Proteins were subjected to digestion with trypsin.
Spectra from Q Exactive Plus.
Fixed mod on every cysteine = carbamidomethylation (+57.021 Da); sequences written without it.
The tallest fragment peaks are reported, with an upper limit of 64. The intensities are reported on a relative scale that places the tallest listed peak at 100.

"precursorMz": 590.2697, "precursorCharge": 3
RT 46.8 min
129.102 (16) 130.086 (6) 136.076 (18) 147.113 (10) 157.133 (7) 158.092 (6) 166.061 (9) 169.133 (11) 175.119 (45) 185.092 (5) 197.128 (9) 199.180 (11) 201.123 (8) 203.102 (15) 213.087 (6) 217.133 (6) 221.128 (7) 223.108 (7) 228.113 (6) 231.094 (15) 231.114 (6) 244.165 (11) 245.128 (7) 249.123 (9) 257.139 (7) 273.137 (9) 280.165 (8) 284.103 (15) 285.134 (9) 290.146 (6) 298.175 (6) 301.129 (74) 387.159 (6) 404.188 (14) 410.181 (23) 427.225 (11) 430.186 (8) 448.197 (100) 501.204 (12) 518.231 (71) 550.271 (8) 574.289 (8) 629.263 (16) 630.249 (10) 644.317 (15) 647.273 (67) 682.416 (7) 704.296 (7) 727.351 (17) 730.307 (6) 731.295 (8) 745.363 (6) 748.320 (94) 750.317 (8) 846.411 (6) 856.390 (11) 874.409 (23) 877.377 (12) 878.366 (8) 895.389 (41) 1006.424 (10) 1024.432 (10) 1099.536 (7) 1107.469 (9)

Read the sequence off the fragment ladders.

For the precursor at m/z 590.2697 in charge state 3+, the neutral mass is 1767.787 Da.

The y-ion series, read from the C-terminus, with a start of 19.018 (water plus a proton):
y1 175.119: +156.101 = R
y2 290.146: +115.027 = D
y3 404.188: +114.042 = N
y4 518.231: +114.043 = N
y5 647.273: +129.042 = E
y6 748.320: +101.047 = T
y7 895.389: +147.069 = F
y8 1024.432: +129.043 = E
The last y ion falls 744.36 short of MH+, which corresponds to an unassigned stretch

b series, read from the N-terminus, starting from a proton (1.007):
b2 301.129: +300.122 = tentatively H + Y, or N + W, order unknown
b3 448.197: +147.068 = F
b5 644.317: +196.120 = tentatively P + V, order unknown
b6 745.363: +101.046 = T
b7 874.409: +129.046 = E

Partial sequence: <300.122>F<196.120>TEFTENNDR.

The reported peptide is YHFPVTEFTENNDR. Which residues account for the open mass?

300.122 = YH (calculated 300.122)
196.120 = PV (calculated 196.121)
The whole peptide comes to 1767.785 Da, against 1767.787 measured.

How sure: 99%
Annotated peaks:
imm(Y)	136.076
y1-NH3+	158.092
internal PV-CO	169.133
y1+	175.119
internal PV	197.128
internal VT	201.123
internal FP-CO	217.133
internal FT-CO	221.128
internal FT-H2O	231.114
internal FP	245.128
internal FT	249.123
internal HF-CO	257.139
a2+	273.137
internal PVT-H2O	280.165
internal HF	285.134
y2+	290.146
internal PVT	298.175
b2+	301.129
y3-NH3+	387.159
y3+	404.188
b3-H2O+	430.186
b3+	448.197
y4-NH3+	501.204
y4+	518.231
internal PVTEF	574.289
y5-H2O+	629.263
y5-NH3+	630.249
b5+	644.317
y5+	647.273
b6-H2O+	727.351
y6-H2O+	730.307
y6-NH3+	731.295
b6+	745.363
y6+	748.320
a7+	846.411
b7-H2O+	856.390
b7+	874.409
y7-H2O+	877.377
y7-NH3+	878.366
y7+	895.389
y8-H2O+	1006.424
y8+	1024.432
y9-H2O+	1107.469